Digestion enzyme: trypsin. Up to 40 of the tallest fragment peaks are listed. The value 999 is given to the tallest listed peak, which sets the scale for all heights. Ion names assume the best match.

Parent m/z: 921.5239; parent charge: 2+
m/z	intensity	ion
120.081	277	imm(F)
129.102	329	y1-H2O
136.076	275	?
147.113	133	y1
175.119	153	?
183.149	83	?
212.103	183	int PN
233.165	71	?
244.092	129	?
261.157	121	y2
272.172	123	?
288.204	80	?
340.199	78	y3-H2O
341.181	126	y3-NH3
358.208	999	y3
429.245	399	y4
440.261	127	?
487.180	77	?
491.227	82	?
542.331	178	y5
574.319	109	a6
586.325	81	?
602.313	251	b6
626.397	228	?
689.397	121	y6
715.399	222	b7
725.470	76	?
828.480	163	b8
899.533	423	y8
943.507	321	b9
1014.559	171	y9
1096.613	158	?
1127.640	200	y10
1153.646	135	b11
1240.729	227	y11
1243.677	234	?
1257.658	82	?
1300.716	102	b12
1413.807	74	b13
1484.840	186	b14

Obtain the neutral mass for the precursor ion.
The neutral mass is 1841.033 Da, from (m/z − 1.00728) × 2.

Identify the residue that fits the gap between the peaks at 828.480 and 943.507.
The peaks are 115.027 apart, matching aspartate (D) with residue mass 115.027.

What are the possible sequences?
KSESGIIIDPIFIAPNK
Assignment confidence: almost certain, 99%

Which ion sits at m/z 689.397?
For m/z 689.397, the assignment is y6: the last 6 residues (FIAPNK), charge 1+.

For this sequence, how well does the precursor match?
Theoretical m/z = 921.5222, thus error = +1.8 ppm.